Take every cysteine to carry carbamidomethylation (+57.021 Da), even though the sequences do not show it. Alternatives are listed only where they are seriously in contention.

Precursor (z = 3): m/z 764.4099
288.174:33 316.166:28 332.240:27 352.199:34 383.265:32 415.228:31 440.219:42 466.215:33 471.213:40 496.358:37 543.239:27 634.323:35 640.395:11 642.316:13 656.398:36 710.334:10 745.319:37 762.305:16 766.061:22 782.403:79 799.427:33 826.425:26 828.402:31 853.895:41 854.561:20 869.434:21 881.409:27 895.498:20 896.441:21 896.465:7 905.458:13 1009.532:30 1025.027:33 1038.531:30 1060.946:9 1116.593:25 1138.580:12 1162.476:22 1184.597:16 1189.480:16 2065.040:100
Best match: LIPFAVLVGDQEINSNSYALK 90%
Monoisotopic mass: 2290.2209 Da; Share of listed intensity explained: 29%; Bond coverage: 5 of 20; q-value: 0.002; From protein: Histidine--tRNA ligase (hisS, A5F9R5); Protein positions: 434-454; Residues whose order the peaks leave open: P3-Q11, S15-K21
What each peak is:
m/z 316.166: internal PFA
m/z 383.265: internal AVLV
m/z 440.219: y8-NH3++
m/z 782.403: y7
m/z 896.441: y8
m/z 1009.532: y9
m/z 1138.580: y10
m/z 2065.040: y19

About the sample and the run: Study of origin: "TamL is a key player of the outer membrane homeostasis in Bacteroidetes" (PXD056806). Organism(s): Flavobacterium johnsoniae. The sample: medium: CYE medium. Enzymatic digestion was performed using trypsin. Run on timsTOF Pro.